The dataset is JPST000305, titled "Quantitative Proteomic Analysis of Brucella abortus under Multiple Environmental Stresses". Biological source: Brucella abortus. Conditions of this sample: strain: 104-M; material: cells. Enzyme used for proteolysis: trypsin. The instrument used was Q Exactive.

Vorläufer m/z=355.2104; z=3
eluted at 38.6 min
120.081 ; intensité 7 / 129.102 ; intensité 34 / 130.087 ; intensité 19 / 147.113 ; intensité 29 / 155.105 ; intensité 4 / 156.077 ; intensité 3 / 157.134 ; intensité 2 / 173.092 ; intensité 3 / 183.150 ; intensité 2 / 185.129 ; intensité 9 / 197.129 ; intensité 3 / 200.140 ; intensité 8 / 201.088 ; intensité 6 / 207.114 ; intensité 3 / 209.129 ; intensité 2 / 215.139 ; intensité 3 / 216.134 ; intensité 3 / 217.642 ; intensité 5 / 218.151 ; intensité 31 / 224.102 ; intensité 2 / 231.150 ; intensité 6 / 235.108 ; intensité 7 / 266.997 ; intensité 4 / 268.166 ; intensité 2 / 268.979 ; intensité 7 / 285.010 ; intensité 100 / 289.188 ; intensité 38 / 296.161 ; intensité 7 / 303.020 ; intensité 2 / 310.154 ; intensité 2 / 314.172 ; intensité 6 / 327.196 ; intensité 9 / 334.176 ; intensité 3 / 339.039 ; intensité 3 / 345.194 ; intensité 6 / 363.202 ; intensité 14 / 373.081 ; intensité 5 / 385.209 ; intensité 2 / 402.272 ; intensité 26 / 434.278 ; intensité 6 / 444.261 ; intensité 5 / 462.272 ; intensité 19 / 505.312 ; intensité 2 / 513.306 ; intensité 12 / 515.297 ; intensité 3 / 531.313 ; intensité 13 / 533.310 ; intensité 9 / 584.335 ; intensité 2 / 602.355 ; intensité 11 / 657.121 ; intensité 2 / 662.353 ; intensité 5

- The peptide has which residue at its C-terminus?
  K (lysine).

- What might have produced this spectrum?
  KSFVAELAAK (confidence 99%)

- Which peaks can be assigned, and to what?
  * 147.11 = y1 +K
* 218.15 = y2 +A
* 289.19 = y3 +A
* 402.27 = y4 +L
* 531.31 = y5 +E
* 602.36 = y6 +A
* 216.13 = b2 +KS
* 363.20 = b3 +F
* 462.27 = b4 +V
* 533.31 = b5 +A
* 662.35 = b6 +E
* 129.10 = y1-H2O
* 130.09 = y1-NH3
* 200.14 = y2-H2O
* 513.31 = y5-H2O
* 345.19 = b3-H2O
* 444.26 = b4-H2O
* 515.30 = b5-H2O
* 434.28 = a4
* 505.31 = a5
* 157.13 = int(LA-CO)
* 173.09 = int(AE-CO)
* 185.13 = int(LA)
* 201.09 = int(AE)
* 207.11 = int(SF-CO)
* 235.11 = int(SF)
* 296.16 = int(AEL-H2O)
* 314.17 = int(AEL)
* 334.18 = int(SFV)
* 385.21 = int(AELA)
* 120.08 = immonium F

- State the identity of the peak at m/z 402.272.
  The peak at m/z 402.272 is assigned to y4, which represents the last 4 residues (LAAK), charge 1+.

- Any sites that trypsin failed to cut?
  1, on the C-terminal side of K1.

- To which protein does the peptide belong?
  6,7-dimethyl-8-ribityllumazine synthase 2 (ribH2, P61711), residues 30 to 39.